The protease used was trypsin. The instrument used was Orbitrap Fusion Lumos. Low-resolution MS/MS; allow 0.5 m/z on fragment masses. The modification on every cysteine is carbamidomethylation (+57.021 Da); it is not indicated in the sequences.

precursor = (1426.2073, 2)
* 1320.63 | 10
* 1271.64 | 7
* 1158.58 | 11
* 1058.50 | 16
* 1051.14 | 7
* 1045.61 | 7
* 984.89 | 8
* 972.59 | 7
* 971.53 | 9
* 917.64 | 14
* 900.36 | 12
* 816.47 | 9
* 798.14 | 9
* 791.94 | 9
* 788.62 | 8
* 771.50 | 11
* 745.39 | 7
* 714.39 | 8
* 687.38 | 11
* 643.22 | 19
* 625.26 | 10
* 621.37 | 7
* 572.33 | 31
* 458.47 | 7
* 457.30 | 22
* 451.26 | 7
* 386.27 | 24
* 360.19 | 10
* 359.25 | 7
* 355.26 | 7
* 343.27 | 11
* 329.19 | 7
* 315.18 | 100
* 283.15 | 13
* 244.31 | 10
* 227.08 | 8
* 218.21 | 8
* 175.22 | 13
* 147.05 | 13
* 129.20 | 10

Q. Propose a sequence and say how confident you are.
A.
* VSVGDKTETGALIM[+15.9949]IFDSAEGAADAAPAK [99%]

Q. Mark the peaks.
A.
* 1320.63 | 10 y14
* 1271.64 | 7 b13
* 1158.58 | 11 b12
* 1058.50 | 16 y12
* 1051.14 | 7 n/a
* 1045.61 | 7 b11
* 984.89 | 8 n/a
* 972.59 | 7 n/a
* 971.53 | 9 y11
* 917.64 | 14 b9
* 900.36 | 12 b9-17 or y10
* 816.47 | 9 b8
* 798.14 | 9 n/a
* 791.94 | 9 n/a
* 788.62 | 8 a8
* 771.50 | 11 y9
* 745.39 | 7 n/a
* 714.39 | 8 y8
* 687.38 | 11 b7
* 643.22 | 19 y7
* 625.26 | 10 y7-18
* 621.37 | 7 n/a
* 572.33 | 31 y6
* 458.47 | 7 y5 13C
* 457.30 | 22 y5
* 451.26 | 7 n/a
* 386.27 | 24 y4
* 360.19 | 10 n/a
* 359.25 | 7 n/a
* 355.26 | 7 n/a
* 343.27 | 11 b4
* 329.19 | 7 n/a
* 315.18 | 100 y3
* 283.15 | 13 n/a
* 244.31 | 10 n/a
* 227.08 | 8 n/a
* 218.21 | 8 y2
* 175.22 | 13 n/a
* 147.05 | 13 y1
* 129.20 | 10 y1-18